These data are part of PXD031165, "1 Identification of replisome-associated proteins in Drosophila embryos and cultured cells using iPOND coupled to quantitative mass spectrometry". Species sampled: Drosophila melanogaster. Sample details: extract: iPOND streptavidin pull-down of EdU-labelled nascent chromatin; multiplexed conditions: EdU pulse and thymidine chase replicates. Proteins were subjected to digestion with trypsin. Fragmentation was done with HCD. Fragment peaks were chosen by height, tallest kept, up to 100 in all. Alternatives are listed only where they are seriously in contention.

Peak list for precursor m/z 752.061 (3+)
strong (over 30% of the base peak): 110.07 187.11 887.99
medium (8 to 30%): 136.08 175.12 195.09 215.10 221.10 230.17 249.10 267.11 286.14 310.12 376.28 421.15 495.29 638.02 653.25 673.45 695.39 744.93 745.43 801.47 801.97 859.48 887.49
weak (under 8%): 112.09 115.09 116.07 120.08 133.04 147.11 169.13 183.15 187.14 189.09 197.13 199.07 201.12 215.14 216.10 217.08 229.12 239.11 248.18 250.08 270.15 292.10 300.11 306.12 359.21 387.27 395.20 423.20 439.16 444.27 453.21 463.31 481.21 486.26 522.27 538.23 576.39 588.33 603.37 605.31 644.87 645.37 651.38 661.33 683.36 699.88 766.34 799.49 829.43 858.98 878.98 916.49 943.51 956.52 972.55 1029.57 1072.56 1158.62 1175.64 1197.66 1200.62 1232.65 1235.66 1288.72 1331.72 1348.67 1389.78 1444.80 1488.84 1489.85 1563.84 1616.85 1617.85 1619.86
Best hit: DVEHGDIVTIGEC(cam)RPLSK(tmt)
Confidence: near certain
Modified residues: carbamidomethylation on C13 and a TMT 6/10/11-plex tag on K18 | Matched intensity: 72% | Bonds covered: 13 of 17
Annotated peaks:
ion	m/z
y1	376.28
y2	463.31
y3	576.39
y4	673.45
y6++	495.29
y8	1175.64
y8++	588.33
y9	1288.72
y9++	644.87
y10	1389.78
y10++	695.39
y11	1488.84
y11++	744.93
y12++	801.47
y13++	858.98
y14++	887.49
b2	215.10
b4	481.21
b5	538.23
b6	653.25
b7	766.34
y6-NH3	972.55
y8-NH3	1158.62
y14-NH3++	878.98
a2	187.11
a4	453.21
int(TI-CO)	187.14
int(HG)	195.09
int(TI-H2O)	197.13
int(VT)	201.12
int(TI)	215.14
int(VE)	229.12
int(EH-CO)	239.11
int(EH-H2O)	249.10
int(EH)	267.11
int(GDI)	286.14
int(HGD)	310.12
int(VEHG)	423.20
int(EHGD)	439.16
imm. H	110.07
imm. R-NH3	112.09
imm. C(cam)	133.04
whole tag	230.17
y9++ 13C	645.37
y11++ 13C	745.43
y12++ 13C	801.97
y13++ 13C	859.48
y14++ 13C	887.99
y11 13C	1489.85